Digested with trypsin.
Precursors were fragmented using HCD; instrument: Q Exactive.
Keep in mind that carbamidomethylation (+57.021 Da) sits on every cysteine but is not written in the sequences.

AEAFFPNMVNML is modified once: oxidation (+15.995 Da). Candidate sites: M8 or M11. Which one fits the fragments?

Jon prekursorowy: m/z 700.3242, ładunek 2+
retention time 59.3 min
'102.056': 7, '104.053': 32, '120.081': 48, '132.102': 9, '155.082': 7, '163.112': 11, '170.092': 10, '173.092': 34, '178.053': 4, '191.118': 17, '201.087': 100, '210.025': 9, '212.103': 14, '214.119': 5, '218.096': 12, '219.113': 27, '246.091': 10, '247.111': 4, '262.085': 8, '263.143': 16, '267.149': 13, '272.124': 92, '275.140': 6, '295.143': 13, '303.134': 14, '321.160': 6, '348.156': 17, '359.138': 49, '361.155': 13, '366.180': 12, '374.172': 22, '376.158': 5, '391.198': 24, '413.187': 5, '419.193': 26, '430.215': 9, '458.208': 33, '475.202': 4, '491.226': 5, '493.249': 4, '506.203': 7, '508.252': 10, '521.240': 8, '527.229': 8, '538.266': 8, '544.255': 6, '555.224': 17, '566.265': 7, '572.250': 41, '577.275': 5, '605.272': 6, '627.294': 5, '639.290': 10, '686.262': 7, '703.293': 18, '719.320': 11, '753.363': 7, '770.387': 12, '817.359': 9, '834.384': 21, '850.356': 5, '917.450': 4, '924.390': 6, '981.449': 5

y2 at 263.143 and b8 at 924.390 will fit M8 but will not fit M11. The location is M8: AEAFFPNM(+15.99)VNML.

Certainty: confident, 99%
Peak labels: 201.087 b2 | 272.124 b3 | 359.138 int(PNM(+15.99)) | 120.081 imm(F) | 572.250 int(PNM(+15.99)VN) | 173.092 a2 | 458.208 int(PNM(+15.99)V) | 104.053 imm(M) | 219.113 int(AF) | 419.193 b4 | 391.198 a4 | 834.384 y7 | 703.293 int(PNM(+15.99)VNM) | 348.156 int(EAF) | 191.118 int(AF-CO) | 263.143 y2 | 212.103 int(PN) | 295.143 int(FF) | 267.149 int(FF-CO) | 361.155 int(NM(+15.99)V) | 218.096 int(NM-CO) | 366.180 int(AFF) | 770.387 y7-CH4SO | 246.091 int(NM) | 132.102 y1 | 817.359 y7-NH3 | 262.085 int(NM(+15.99)) | 538.266 a5 | 566.265 b5 | 506.203 int(FPNM(+15.99)) | 102.056 imm(E) | 924.390 b8 | 214.119 int(VN) | 981.449 y8 | 247.111 int(M(+15.99)V) | 917.450 y8-CH4SO